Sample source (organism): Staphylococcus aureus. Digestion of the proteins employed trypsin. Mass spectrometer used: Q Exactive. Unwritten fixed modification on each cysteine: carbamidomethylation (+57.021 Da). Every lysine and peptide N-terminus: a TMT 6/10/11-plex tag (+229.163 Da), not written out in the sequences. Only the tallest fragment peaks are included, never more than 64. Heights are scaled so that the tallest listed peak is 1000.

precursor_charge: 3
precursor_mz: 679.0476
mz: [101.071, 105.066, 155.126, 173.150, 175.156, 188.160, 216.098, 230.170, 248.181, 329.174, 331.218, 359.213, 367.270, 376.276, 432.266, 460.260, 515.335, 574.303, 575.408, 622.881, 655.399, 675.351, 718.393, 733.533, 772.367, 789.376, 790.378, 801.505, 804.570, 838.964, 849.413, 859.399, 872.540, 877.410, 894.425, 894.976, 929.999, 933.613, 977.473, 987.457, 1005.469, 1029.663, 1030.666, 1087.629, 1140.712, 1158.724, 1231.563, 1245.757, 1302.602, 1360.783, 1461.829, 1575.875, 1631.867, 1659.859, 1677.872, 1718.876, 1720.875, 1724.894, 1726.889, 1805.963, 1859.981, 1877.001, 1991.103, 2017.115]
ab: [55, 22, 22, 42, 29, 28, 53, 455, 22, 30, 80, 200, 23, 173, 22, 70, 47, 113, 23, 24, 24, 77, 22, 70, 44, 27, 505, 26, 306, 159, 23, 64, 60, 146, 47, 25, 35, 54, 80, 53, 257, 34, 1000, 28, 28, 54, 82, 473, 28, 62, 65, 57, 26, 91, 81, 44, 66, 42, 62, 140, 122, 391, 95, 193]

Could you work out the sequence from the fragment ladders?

The precursor sits at m/z 679.0476 with charge 3+, so the neutral mass is 2034.121 Da.

In the y series, reading runs from the C-terminus and begins at water plus a proton (19.018):
y1 376.276: +357.258 = K(+229.16)
y2 733.533: +357.257 = K(+229.16)
y3 804.570: +71.037 = A
y4 933.613: +129.043 = E
y5 1030.666: +97.053 = P
y6 1158.724: +128.058 = Q
y7 1245.757: +87.033 = S
y8 1360.783: +115.026 = D
y9 1461.829: +101.046 = T
y10 1575.875: +114.046 = N
From: last y ion; to: whole peptide (MH+); difference: 459.25 = a gap consistent with E + T, or M + V, after taking off the terminal +229.16

Reading the b ions from the N-terminus, with a proton (1.007) as the start:
b1 359.213: +358.206 = E with the terminal +229.16
b2 460.260: +101.047 = T
b3 574.303: +114.043 = N
b4 675.351: +101.048 = T
b5 790.378: +115.027 = D
b6 877.410: +87.032 = S
b7 1005.469: +128.059 = Q
b9 1231.563: +226.094 = a gap consistent with E + P
b10 1302.602: +71.039 = A
b11 1659.859: +357.257 = K(+229.16)
Taking water and the last b ion from MH+ leaves 357.26 = K(+229.16)

Match = ETNTDSQPEAKK, mass (calc.) = 2034.120 Da.

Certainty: 99%
Ion assignments: 101.071 = imm. Q | 216.098 = int. TN | 230.170 = tag ion | 331.218 = a1 | 359.213 = b1 | 367.270 = y2^2 | 376.276 = y1 | 432.266 = a2 | 460.260 = b2 | 574.303 = b3 | 655.399 = int. PEAK | 675.351 = b4 | 733.533 = y2 | 772.367 = b5-18 | 790.378 = b5 | 804.570 = y3 | 838.964 = y11^2 | 849.413 = a6 | 859.399 = b6-18 | 877.410 = b6 | 933.613 = y4 | 977.473 = a7 | 987.457 = b7-18 | 1005.469 = b7 | 1030.666 = y5 | 1140.712 = y6-18 | 1158.724 = y6 | 1231.563 = b9 | 1245.757 = y7 | 1302.602 = b10 | 1360.783 = y8 | 1461.829 = y9 | 1575.875 = y10 | 1631.867 = a11 | 1659.859 = b11